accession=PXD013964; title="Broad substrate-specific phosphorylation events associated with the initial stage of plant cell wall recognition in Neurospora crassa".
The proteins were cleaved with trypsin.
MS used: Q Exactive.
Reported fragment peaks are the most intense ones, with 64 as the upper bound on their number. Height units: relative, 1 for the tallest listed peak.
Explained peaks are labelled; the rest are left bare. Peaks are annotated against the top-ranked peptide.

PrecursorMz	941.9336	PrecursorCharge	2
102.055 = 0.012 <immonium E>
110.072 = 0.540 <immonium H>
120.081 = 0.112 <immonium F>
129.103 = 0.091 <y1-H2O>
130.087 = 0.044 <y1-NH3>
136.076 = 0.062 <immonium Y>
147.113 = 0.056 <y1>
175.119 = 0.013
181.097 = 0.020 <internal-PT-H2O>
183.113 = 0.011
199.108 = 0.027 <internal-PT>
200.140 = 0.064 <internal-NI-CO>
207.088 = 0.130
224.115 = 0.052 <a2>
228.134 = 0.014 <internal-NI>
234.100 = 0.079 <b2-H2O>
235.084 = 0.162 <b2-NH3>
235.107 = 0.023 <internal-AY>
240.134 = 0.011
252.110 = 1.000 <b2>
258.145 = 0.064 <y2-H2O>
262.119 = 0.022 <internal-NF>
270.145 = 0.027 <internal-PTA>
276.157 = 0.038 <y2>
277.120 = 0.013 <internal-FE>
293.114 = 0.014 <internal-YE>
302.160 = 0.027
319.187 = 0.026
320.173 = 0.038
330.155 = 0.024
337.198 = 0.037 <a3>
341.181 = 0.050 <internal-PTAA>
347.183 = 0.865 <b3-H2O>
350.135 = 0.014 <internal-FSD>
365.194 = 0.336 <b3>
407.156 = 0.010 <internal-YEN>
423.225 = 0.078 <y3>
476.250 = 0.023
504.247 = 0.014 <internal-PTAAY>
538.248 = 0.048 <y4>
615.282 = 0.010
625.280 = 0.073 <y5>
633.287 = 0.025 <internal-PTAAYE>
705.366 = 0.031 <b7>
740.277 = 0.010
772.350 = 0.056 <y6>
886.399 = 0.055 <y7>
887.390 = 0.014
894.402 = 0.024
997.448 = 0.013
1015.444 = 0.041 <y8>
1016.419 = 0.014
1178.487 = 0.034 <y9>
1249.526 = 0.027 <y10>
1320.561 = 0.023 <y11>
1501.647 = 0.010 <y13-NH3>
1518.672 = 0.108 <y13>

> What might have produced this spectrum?
HNIPTAAYENFSDFEK (99%)

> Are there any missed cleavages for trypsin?
Zero.

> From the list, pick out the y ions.
y1, y2, y3, y4, y5, y6, y7, y8, y9, y10, y11 and y13.